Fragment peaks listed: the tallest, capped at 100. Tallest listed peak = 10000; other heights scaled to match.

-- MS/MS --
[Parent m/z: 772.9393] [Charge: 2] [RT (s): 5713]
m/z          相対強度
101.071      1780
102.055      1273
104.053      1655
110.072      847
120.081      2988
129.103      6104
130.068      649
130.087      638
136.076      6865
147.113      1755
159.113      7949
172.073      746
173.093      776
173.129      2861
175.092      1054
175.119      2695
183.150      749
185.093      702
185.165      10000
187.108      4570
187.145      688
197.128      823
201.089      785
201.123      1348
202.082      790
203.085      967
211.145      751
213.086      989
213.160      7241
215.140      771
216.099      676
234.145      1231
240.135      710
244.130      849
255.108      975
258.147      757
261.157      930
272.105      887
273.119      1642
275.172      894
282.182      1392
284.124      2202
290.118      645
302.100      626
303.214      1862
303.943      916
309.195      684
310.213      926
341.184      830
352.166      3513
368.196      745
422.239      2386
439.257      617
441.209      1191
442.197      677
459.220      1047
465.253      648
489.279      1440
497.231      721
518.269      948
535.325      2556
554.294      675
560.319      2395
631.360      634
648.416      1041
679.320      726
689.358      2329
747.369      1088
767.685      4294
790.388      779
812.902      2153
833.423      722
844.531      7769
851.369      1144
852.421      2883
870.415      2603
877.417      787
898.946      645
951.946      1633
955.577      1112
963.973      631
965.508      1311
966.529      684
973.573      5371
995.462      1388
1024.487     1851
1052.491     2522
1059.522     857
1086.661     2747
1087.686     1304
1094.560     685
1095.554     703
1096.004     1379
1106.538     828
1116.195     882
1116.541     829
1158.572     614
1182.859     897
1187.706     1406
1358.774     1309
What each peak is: 147.113 (y1), 275.172 (y2), 422.239 (y3), 535.325 (y4), 648.416 (y5), 844.531 (y7), 973.573 (y8), 1086.661 (y9), 1187.706 (y10), 1358.774 (y12), 187.108 (b2), 244.130 (b3), 459.220 (b5), 129.103 (y1-18), 130.087 (y1-17), 258.147 (y2-17), 441.209 (b5-18), 442.197 (b5-17), 554.294 (b6-18), 159.113 (a2), 255.108 (int(GNT-18)), 273.119 (int(GNT)), 310.213 (int(PVI)), 439.257 (int(IEPV)), 101.071 (Q immonium), 102.055 (E immonium), 120.081 (F immonium)
Ranked matches:
  SVGNTIEPVILFQK, probability 99%
Modifications: none; Chemical formula: C71H117N17O21; Calculated monoisotopic mass: 1543.8610 Da; Mass error: +2.0 ppm; Backbone bonds with an ion: 11 of 13; Protein's organism: Mus musculus; Neutral mass: 1543.864 Da; Residues whose order the peaks leave open: S1-V2, P8-V9

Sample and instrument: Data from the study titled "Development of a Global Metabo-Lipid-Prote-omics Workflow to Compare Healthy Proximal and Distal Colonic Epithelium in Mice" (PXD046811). The analysed material came from Mus musculus. Recorded for this sample: genotype: wild type; health: healthy. Digestion enzyme: trypsin. The fragmentation method was HCD, and the measurements were made on Q Exactive HF-X.